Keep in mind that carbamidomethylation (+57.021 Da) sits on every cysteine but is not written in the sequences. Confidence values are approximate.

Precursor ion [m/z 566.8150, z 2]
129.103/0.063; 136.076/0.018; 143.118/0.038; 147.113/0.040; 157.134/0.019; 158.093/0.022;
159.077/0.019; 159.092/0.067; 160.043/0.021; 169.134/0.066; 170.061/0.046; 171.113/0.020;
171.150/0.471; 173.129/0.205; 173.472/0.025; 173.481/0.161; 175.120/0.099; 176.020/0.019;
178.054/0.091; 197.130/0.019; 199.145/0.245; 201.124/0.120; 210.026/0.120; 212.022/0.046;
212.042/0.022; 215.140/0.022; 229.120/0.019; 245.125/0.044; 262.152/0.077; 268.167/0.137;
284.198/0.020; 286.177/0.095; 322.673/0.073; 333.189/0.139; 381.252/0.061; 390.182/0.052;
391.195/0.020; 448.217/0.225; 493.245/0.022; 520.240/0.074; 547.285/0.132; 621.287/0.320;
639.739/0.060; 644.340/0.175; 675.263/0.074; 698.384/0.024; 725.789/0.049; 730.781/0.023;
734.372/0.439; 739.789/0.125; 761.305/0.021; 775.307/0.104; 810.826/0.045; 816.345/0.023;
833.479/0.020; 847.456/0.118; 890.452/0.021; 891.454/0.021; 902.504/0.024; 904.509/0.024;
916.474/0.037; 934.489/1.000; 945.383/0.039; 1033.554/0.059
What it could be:
1. VVSIITEESR [confident]
Modifications: none
Bond coverage: 9 of 9
Protein: Molybdenum-pterin binding domain protein/site-specific recombinase, phage integrase family (DVU_0179, Q72FN4)
Protein positions: 224-233
Organism: Nitratidesulfovibrio vulgaris
Neutral mass: 1131.615 Da
Order not fixed by the main ion series: none
Fragment ions: 158.093 y1-NH3, 171.150 a2, 173.129 SI-CO internal, 175.120 y1, 197.130 IT-H2O internal, 199.145 b2, 201.124 SI internal, 215.140 IT internal, 245.125 y2-NH3, 262.152 y2, 268.167 b3-H2O, 286.177 b3, 381.252 b4-H2O, 391.195 y3, 520.240 y4, 621.287 y5, 734.372 y6, 847.456 y7, 916.474 y8-H2O, 934.489 y8, 1033.554 y9

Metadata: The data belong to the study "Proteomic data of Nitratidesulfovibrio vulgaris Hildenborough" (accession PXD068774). Origin (species): Nitratidesulfovibrio vulgaris str. Hildenborough. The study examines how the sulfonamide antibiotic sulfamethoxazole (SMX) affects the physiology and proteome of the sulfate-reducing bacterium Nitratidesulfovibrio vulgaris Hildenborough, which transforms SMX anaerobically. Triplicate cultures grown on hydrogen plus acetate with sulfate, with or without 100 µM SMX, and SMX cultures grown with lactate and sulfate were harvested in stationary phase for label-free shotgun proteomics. Protease for the digest: trypsin. Acquisition: HCD on Orbitrap Fusion.